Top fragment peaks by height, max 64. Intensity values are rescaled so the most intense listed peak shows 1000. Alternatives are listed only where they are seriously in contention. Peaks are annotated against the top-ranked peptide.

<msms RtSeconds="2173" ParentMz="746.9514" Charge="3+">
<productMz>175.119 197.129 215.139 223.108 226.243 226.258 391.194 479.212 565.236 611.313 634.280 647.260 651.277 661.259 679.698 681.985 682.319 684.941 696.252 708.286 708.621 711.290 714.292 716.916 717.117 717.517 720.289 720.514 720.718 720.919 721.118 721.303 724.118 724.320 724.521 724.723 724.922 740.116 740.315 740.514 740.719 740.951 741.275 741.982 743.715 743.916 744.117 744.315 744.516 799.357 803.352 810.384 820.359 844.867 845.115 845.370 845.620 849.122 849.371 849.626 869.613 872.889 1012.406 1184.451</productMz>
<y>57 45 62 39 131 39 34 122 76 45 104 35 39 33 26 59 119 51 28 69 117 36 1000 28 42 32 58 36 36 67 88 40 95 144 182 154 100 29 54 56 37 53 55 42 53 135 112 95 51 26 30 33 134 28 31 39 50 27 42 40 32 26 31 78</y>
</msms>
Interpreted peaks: 175.119 is y1, 391.194 is y3, 634.280 is y5, 820.359 is y6, 479.212 is y7++, 565.236 is y9++, 711.290 is y11++, 651.277 is b5, 720.289 is b6-H3PO4, 1012.406 is b8-H3PO4, 1184.451 is b10-H3PO4, 661.259 is b11-H3PO4++, 223.108 is a2, 714.292 is precursor-H3PO4+++, 740.951 is precursor-H2O+++, 741.275 is precursor-NH3+++
Suggested sequence: SYREDS[+79.9663]YEGDHWNESER
Posterior probability: 90%
Other candidates: S[+79.9663]YREDSYEGDHWNESER (5%)
Molecular formula: C90H124N27O39P; Theoretical neutral mass: 2237.8287 Da; Precursor error: +1.6 ppm

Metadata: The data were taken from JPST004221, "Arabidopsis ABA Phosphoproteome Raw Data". The sample was sourced from Arabidopsis thaliana. Sample details: strain: Col-0; genotype: wild type; material: shoot; treatment: abscisic acid (ABA); dose: 50 µM; time: 90 min; extract: phosphopeptide enrichment (HAMMOC). The enzyme used for digestion was trypsin. Fragmentation: HCD; instrument: Q Exactive.